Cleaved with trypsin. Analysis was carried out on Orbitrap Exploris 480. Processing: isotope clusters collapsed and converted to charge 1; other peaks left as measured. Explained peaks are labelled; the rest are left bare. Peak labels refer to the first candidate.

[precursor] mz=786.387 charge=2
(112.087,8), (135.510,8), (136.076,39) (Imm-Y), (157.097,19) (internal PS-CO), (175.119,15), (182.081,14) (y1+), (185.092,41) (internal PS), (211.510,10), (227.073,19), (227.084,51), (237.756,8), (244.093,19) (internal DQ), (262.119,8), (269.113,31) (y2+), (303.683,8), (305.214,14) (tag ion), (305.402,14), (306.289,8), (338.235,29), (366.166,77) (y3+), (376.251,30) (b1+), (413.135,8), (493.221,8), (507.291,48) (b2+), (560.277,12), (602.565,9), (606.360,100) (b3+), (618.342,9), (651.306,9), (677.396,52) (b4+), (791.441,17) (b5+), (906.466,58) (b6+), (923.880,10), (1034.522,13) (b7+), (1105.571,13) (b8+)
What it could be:
  (+304.21)-AMVANDQATPSY [99%]
Molecular formula: C61[13C]7H107N15[15N]2O23S | Monoisotopic mass: 1570.7622 Da | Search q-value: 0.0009 | Residues the ladder does not order: none